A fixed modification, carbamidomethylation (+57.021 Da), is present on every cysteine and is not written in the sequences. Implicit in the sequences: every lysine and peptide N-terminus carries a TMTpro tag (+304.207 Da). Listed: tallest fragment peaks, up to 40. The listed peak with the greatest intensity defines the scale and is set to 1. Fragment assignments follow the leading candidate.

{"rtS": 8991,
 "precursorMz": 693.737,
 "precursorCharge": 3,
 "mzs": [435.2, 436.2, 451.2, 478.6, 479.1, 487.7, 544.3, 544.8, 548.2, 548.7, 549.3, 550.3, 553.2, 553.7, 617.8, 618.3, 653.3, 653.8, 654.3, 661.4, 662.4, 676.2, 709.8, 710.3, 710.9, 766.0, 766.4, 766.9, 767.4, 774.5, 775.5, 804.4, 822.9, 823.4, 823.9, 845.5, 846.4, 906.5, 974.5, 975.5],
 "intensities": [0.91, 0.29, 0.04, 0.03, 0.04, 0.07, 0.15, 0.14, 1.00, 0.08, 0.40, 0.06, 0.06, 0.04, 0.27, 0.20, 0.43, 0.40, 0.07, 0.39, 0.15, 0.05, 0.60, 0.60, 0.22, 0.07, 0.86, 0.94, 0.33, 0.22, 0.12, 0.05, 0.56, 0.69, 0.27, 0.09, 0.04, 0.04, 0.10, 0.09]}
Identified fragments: y3 435.2, y4 548.2, y5 661.4, y6 774.5, y7 845.5, y8 974.5, y8 2+ 487.7, b5 804.4, b8 2+ 553.2, b9 2+ 617.8, b10 2+ 653.3, b11 2+ 709.8, b12 2+ 766.9, b13 2+ 823.4, y9 2+ or b8-H2O 2+ 544.3, y3 isotope 436.2, y5 isotope 662.4, y6 isotope 775.5, y7 isotope 846.4
Possible sequences:
#1 AVESITSLEAIIIPYR (very high)
Theoretical neutral mass: 2078.1948 Da
Precursor neutral mass: 2078.189 Da

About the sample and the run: The sample was prepared from Homo sapiens. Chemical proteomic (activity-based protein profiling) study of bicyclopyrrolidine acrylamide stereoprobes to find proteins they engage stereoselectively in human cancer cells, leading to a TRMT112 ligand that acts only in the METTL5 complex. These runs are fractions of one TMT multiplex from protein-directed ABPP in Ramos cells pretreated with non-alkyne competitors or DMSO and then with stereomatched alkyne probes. The protein sample was treated with trypsin for digestion. Fragmented using CID. Expect fragment mass errors of up to 0.5 m/z.